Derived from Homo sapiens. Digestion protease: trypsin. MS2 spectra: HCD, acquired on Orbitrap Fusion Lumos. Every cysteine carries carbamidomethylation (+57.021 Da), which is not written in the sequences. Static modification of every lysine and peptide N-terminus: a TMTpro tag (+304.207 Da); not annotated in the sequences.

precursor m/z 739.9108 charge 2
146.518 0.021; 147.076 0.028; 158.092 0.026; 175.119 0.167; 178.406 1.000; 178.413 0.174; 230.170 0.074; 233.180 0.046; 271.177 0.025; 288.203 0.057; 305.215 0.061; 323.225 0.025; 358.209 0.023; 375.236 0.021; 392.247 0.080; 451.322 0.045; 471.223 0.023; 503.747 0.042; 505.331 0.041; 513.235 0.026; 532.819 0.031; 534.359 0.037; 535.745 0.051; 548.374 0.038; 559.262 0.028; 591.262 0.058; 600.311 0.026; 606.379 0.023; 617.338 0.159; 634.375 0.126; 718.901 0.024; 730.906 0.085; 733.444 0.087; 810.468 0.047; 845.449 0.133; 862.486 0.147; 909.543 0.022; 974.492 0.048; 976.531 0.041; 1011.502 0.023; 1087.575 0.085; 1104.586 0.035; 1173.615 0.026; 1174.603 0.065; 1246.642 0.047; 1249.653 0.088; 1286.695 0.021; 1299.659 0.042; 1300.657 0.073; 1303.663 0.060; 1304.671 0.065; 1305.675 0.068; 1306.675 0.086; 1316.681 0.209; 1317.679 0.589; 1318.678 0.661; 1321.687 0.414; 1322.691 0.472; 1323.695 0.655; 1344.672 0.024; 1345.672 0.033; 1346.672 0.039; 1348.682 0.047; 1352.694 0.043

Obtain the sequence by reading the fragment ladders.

Precursor (2+) at m/z 739.9108: neutral mass 1477.807 Da.

y ladder, read from the C-terminal end, beginning with water plus a proton (19.018):
y1 175.119: +156.101 = R
y2 288.203: +113.084 = L/I
y3 375.236: +87.033 = S
y5 617.338: +242.102 = a gap (could be N + Q, in either order)
y7 845.449: +228.111 = a gap (could be D + L/I, or E + V, or M + P, in either order)
y8 974.492: +129.043 = E
y9 1087.575: +113.083 = L/I
From: last y ion; to: whole peptide (MH+); difference: 391.24 = S with the terminal +304.21

b series, reading in from the N-terminus, initial value a proton (1.007):
b1 392.247: +391.240 = S with the terminal +304.21
b2 505.331: +113.084 = L/I
b3 634.375: +129.044 = E
b4 733.444: +99.069 = V
b5 862.486: +129.042 = E
b6 976.531: +114.045 = N
b7 1104.586: +128.055 = Q
From the last b ion to the whole peptide (MH+ - H2O): 356.22 = a stretch that the mass alone does not identify

The match is the peptide SLEVENQSLR. Its calculated mass is 1477.806 Da. The ladders do not distinguish L from I.

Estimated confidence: 99%
Fragment annotation:
y1 +R: 175.119
y2 +L: 288.203
y3 +S: 375.236
y5 +NQ: 617.338
y7 +VE: 845.449
y8 +E: 974.492
y9 +L: 1087.575
b1 +S: 392.247
b2 +L: 505.331
b3 +E: 634.375
b4 +V: 733.444
b5 +E: 862.486
b6 +N: 976.531
b7 +Q: 1104.586
y1-NH3: 158.092
y2-NH3: 271.177
y3-NH3: 358.209
y5-NH3: 600.311
b8-H2O: 1173.615
b8-NH3: 1174.603
b9-H2O: 1286.695
a3: 606.379
precursor-H2O 2+: 730.906
int VENQ: 471.223
cleaved tag: 305.215